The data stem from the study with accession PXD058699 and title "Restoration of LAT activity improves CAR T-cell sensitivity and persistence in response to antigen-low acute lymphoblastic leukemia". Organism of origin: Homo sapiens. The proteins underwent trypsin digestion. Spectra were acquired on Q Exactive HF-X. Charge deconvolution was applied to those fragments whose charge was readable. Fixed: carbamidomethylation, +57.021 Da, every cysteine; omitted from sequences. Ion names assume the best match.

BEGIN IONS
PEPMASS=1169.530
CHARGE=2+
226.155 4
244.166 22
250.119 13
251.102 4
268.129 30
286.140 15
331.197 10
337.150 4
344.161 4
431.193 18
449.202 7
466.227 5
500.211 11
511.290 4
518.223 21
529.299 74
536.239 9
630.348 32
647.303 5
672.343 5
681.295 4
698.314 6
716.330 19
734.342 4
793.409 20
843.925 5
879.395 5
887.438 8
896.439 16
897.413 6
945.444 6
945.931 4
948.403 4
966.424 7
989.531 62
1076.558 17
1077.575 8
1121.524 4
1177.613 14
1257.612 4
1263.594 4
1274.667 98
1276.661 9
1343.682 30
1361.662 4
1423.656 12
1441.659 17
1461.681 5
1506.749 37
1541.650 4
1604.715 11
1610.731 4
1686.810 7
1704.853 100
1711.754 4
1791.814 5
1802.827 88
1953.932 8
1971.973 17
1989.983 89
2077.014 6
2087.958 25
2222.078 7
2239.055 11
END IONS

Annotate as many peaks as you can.
y2 +PK at 244.166, y3 +S at 331.197, y5 +PT at 529.299, y6 +T at 630.348, y7 +Y at 793.409, y9 +PV at 989.531, y10 +S at 1076.558, y11 +T at 1177.613, y12 +P at 1274.667, y13 +S[Phospho] at 1441.659, y14 +Y at 1604.715, y16 +PT at 1802.827, y17²⁺ +S at 945.444, y19 +PT at 2087.958, b2 +YS at 251.102, b4 +PT at 449.202, b5 +S at 536.239, b7 +PT at 734.342, b8 +Y at 897.413, y2-H2O at 226.155, y5-H2O at 511.290, y13-H3PO4 at 1343.682, y13-H2O at 1423.656, y13-H3PO4²⁺ at 672.343, y14-H3PO4 at 1506.749, y16-H3PO4 at 1704.853, y17-H3PO4²⁺ at 896.439, y19-H3PO4 at 1989.983, y20-H3PO4 at 2077.014, b4-H2O at 431.193, b5-H2O at 518.223, b7-H2O at 716.330, b8-H2O at 879.395, b9-H3PO4 at 966.424, b15-H3PO4 at 1610.731, internal SPT-H2O at 268.129, internal SPT at 286.140, internal PTSPTY at 647.303

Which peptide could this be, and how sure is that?
YSPTSPTYS[Phospho]PTSPVYTPTSPK, near certain, 99%

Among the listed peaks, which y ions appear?
y2, y3, y5, y6, y7, y9, y10, y11, y12, y13, y14, y16, y17 and y19.

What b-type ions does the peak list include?
b2, b4, b5, b7 and b8.

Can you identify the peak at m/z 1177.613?
At m/z 1177.613: y11, corresponding to the last 11 residues (TSPVYTPTSPK), charge 1+.